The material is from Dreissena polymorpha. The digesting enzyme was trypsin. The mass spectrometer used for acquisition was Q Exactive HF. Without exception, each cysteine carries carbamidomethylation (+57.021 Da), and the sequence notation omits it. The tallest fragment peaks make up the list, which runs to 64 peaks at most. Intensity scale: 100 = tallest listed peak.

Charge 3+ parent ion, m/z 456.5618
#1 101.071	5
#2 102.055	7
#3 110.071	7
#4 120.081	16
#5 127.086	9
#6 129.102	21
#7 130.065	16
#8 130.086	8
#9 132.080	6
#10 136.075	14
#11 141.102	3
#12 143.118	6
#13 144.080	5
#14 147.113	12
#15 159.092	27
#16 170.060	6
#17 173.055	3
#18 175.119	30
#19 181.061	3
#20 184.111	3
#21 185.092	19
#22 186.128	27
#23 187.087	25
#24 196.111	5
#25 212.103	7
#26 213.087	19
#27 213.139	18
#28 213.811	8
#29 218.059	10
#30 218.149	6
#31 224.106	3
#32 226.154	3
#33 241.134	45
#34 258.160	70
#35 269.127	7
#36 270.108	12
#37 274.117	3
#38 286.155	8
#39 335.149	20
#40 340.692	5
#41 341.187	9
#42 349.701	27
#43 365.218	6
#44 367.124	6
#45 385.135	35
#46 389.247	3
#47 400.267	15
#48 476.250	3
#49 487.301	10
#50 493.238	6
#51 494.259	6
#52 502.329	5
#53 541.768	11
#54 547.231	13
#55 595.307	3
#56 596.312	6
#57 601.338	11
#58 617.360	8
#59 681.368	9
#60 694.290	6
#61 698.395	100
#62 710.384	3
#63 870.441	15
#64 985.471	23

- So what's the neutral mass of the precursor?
  Taking the proton mass 1.00728 off the m/z and then multiplying by 3 gives 1366.664 Da.

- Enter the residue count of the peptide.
  12 amino acid residues.

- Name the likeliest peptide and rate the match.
  WVPDGDPNSPKR (prob. 0.99)

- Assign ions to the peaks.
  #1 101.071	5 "unassigned"
#2 102.055	7 "unassigned"
#3 110.071	7 "unassigned"
#4 120.081	16 "unassigned"
#5 127.086	9 "unassigned"
#6 129.102	21 "unassigned"
#7 130.065	16 "unassigned"
#8 130.086	8 "unassigned"
#9 132.080	6 "unassigned"
#10 136.075	14 "unassigned"
#11 141.102	3 "unassigned"
#12 143.118	6 "unassigned"
#13 144.080	5 "unassigned"
#14 147.113	12 "unassigned"
#15 159.092	27 "imm. W"
#16 170.060	6 "unassigned"
#17 173.055	3 "internal DG"
#18 175.119	30 "y1"
#19 181.061	3 "unassigned"
#20 184.111	3 "unassigned"
#21 185.092	19 "internal SP"
#22 186.128	27 "unassigned"
#23 187.087	25 "unassigned"
#24 196.111	5 "unassigned"
#25 212.103	7 "internal PN"
#26 213.087	19 "internal PD"
#27 213.139	18 "unassigned"
#28 213.811	8 "unassigned"
#29 218.059	10 "unassigned"
#30 218.149	6 "unassigned"
#31 224.106	3 "unassigned"
#32 226.154	3 "internal PK"
#33 241.134	45 "unassigned"
#34 258.160	70 "a2"
#35 269.127	7 "unassigned"
#36 270.108	12 "internal PDG"
#37 274.117	3 "unassigned"
#38 286.155	8 "b2"
#39 335.149	20 "unassigned"
#40 340.692	5 "y6-H2O²⁺"
#41 341.187	9 "y6-NH3²⁺"
#42 349.701	27 "y6²⁺"
#43 365.218	6 "unassigned"
#44 367.124	6 "unassigned"
#45 385.135	35 "internal PDGD"
#46 389.247	3 "unassigned"
#47 400.267	15 "y3"
#48 476.250	3 "unassigned"
#49 487.301	10 "y4"
#50 493.238	6 "y9²⁺"
#51 494.259	6 "unassigned"
#52 502.329	5 "unassigned"
#53 541.768	11 "y10²⁺"
#54 547.231	13 "unassigned"
#55 595.307	3 "unassigned"
#56 596.312	6 "unassigned"
#57 601.338	11 "y5"
#58 617.360	8 "unassigned"
#59 681.368	9 "y6-NH3"
#60 694.290	6 "unassigned"
#61 698.395	100 "y6"
#62 710.384	3 "unassigned"
#63 870.441	15 "y8"
#64 985.471	23 "y9"

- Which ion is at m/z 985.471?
  The ion observed at m/z 985.471 is y9. It represents the last 9 residues (DGDPNSPKR), charge 1+.